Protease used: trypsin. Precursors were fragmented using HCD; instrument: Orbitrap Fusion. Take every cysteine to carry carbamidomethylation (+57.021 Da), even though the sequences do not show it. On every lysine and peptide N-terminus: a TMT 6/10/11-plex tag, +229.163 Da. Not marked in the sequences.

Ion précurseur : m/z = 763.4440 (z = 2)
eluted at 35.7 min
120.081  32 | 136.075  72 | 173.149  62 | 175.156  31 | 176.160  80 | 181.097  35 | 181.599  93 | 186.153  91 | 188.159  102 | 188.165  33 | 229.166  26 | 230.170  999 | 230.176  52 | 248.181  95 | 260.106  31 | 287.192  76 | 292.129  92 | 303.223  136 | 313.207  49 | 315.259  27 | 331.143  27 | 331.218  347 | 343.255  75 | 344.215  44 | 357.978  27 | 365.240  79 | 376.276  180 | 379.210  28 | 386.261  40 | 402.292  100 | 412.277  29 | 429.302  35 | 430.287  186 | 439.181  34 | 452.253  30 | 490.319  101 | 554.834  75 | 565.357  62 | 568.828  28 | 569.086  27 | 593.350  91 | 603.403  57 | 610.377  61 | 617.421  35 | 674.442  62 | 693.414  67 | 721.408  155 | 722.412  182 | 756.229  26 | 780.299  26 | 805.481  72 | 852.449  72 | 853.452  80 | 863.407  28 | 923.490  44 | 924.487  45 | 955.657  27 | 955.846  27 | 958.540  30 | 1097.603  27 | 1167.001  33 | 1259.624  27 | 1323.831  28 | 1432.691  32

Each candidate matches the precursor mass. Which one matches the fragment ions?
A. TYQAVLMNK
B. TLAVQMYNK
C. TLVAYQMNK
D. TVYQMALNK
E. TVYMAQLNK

Best fit: D

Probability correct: 99%
Annotated peaks: 136.075: imm Y; 230.170: whole tag; 303.223: a(1)+; 331.143: internal QMA; 331.218: b(1)+; 376.276: y(1)+; 402.292: a(2)+; 412.277: b(2)-H2O+; 430.287: b(2)+; 490.319: y(2)+; 565.357: a(3)+; 593.350: b(3)+; 603.403: y(3)+; 674.442: y(4)+; 693.414: a(4)+; 721.408: b(4)+; 805.481: y(5)+; 852.449: b(5)+; 923.490: b(6)+; 924.487: b(6)+ isotope